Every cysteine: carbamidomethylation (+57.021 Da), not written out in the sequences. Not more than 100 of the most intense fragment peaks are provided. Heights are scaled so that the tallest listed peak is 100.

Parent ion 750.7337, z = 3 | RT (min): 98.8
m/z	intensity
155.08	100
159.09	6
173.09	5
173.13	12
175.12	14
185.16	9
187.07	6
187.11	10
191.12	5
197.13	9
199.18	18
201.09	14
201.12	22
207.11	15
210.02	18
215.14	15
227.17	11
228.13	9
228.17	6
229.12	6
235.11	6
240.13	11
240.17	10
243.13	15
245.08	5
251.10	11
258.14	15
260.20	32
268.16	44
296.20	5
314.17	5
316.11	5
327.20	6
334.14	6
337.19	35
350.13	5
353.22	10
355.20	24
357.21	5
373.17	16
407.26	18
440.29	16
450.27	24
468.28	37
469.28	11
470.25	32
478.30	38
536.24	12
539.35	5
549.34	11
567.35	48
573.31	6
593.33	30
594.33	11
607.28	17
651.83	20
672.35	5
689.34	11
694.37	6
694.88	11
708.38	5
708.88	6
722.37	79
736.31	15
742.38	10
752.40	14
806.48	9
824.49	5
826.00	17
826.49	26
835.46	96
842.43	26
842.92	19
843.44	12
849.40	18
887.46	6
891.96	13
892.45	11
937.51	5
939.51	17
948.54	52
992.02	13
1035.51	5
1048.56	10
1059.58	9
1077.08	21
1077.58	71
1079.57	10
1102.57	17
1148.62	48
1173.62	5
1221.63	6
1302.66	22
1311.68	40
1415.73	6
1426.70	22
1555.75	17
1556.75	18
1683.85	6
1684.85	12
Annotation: y_2 +LK (260.20); y_3 +F (407.26); y_4 +A (478.30); y_5 +D (593.33); y_6 +E (722.37); y_7 +L (835.46); y_8 +L (948.54); y_9 +E (1077.58); y_10 +A (1148.62); y_11 +Y (1311.68); y_12 +N(+0.98) (1426.70); y_13 +E (1555.75); y_14 +K (1683.85); y_14(2+) (842.43); y_15(2+) +V (891.96); y_17(2+) +SL (992.02); y_18(2+) +L (1048.56); y_19(2+) +G (1077.08); b_2 +PG (155.08); b_3 +L (268.16); b_4 +S (355.20); b_5 +L (468.28); b_6 +V (567.35); b_8 +KE (824.49); b_9 +N(+0.98) (939.51); b_9(2+) (470.25); b_10 +Y (1102.57); b_11 +A (1173.62); b_12 +E (1302.66); b_12(2+) (651.83); b_13 +L (1415.73); b_13(2+) (708.38); y_9-H2O (1059.58); b_4-H2O (337.19); b_5-H2O (450.27); b_6-H2O (549.34); b_8-H2O (806.48); a_3 (240.17); a_4 (327.20); a_5 (440.29); a_6 (539.35); internal-AE-CO (173.09); internal-LS-CO (173.13); internal-DA (187.07); internal-LL-CO (199.18); internal-AE (201.09); internal-LS (201.12); internal-YA-CO (207.11); internal-EL-CO (215.14); internal-LL (227.17); internal-VK (228.17); internal-YA (235.11); internal-KE-H2O (240.13); internal-EL (243.13); internal-EN(+0.98) (245.08); internal-KE (258.14); internal-AEL (314.17); internal-EDA (316.11); internal-DAF (334.14); internal-N(+0.98)YA (350.13); internal-VKE (357.21); internal-KEN(+0.98) (373.17); internal-KEN(+0.98)Y (536.24); b_13(2+) M+1 (708.88); y_13 M+1 (1556.75)
Interpretation: PGLSLVKEN(+0.98)YAELLEDAFLK
How sure: 99%
Modifications: deamidation on N9
Formula: C104H164N22O33
Error: -1.7 ppm
Explained intensity: 79%
Bonds covered: 18 of 19
Source protein: Collagen alpha-1(VI) chain (COL6A1, P12109)
Residues: 784-803
Species: Homo sapiens
Neutral mass: 2249.179 Da
Order not shown by the fragments: L19-K20

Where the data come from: Species of origin: Homo sapiens. Sample details: material: lung tissue; clinical group: adjacent non-malignant lung tissue; method: nanoLC-MS/MS, Q Exactive Plus, data-dependent, label-free. Proteins were proteolysed with trypsin. The peptide ions were fragmented by HCD.